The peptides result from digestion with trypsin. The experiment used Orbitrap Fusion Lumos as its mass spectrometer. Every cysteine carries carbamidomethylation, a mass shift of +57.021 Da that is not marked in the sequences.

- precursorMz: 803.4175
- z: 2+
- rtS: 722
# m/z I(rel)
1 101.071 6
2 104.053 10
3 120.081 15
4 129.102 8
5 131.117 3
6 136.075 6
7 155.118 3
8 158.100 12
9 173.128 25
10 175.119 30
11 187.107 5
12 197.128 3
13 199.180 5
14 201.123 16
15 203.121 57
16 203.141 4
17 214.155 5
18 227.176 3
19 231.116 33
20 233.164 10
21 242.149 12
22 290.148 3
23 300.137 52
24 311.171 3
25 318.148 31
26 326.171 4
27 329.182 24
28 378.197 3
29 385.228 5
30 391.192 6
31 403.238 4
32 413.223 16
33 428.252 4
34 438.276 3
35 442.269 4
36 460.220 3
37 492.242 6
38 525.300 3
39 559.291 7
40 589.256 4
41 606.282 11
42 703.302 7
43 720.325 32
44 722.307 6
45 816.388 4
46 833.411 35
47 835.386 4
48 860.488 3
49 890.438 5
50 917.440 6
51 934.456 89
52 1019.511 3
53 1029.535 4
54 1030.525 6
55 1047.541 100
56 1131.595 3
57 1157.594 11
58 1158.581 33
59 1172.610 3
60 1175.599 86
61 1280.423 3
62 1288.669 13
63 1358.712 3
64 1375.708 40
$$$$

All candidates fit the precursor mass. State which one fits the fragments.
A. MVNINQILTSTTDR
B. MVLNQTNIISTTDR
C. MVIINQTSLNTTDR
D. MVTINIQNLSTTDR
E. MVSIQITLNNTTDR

E

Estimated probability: 0.99
Fragment matches: immonium Q 101.071, immonium M 104.053, int. SI-CO 173.128, y1+ 175.119, int. VS 187.107, int. SI 201.123, a2+ 203.121, int. IQ-CO 214.155, b2+ 231.116, int. IQ 242.149, y2+ 290.148, b3-H2O+ 300.137, int. SIQ-H2O 311.171, b3+ 318.148, int. SIQ 329.182, y3+ 391.192, b4-H2O+ 413.223, int. VSIQ 428.252, y4+ 492.242, b5+ 559.291, y5-NH3+ 589.256, y5+ 606.282, y6-NH3+ 703.302, y6+ 720.325, y7-NH3+ 816.388, y7+ 833.411, y8+ 934.456, y9-H2O+ 1029.535, y9-NH3+ 1030.525, y9+ 1047.541, y10-H2O+ 1157.594, y10-NH3+ 1158.581, y10+ 1175.599, y12+ 1375.708